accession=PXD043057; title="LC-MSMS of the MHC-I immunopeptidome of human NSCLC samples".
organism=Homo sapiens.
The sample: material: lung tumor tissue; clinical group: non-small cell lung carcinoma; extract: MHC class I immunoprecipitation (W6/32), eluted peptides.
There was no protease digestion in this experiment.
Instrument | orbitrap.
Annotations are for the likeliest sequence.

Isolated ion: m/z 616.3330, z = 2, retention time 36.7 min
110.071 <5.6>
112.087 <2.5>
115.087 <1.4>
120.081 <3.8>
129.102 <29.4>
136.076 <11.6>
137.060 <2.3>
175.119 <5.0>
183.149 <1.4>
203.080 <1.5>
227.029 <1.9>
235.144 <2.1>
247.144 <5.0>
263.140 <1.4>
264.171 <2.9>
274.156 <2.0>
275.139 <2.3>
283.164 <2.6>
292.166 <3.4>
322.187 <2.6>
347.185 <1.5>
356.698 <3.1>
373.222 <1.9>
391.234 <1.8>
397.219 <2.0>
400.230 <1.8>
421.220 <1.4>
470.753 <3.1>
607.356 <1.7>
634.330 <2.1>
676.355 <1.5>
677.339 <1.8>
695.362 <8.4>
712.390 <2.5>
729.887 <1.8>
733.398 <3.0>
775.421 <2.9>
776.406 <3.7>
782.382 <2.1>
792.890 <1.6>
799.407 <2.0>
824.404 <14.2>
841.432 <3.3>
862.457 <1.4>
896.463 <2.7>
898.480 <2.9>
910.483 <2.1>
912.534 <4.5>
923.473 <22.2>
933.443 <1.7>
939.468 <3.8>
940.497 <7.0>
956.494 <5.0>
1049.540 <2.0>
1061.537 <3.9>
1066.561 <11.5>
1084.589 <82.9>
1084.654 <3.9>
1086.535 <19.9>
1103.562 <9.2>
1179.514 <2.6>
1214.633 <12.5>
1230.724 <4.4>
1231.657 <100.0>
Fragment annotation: 322.19: y2+ +RF | 712.39: y5+ +SFR | 356.70: y5++ | 841.43: y6+ +E | 421.22: y6++ | 940.50: y7+ +V | 470.75: y7++ | 1103.56: y8+ +Y | 292.17: b2+ +KY | 391.23: b3+ +V | 910.48: b7+ | 695.36: y5-NH3+ | 824.40: y6-NH3+ | 923.47: y7-NH3+ | 1086.54: y8-NH3+ | 274.16: b2-H2O+ | 275.14: b2-NH3+ | 373.22: b3-H2O+ | 1049.54: b8-NH3+ | 264.17: a2+ | 1231.66: prec+ | 112.09: imm(R-NH3) | 120.08: imm(F) | 136.08: imm(Y)
ID: KYVESFRRF (confident, 99%)
Modified residues: none
Chemical formula: C58H86N16O14
Monoisotopic mass: 1230.6509 Da
Precursor error: +0.4 ppm
Cleavages seen: 5 of 8
Protein match: Histamine N-methyltransferase (HNMT, P50135)
Protein positions: 14-22
Species: Homo sapiens
Order not fixed by the main ion series: S5-R7, R8-F9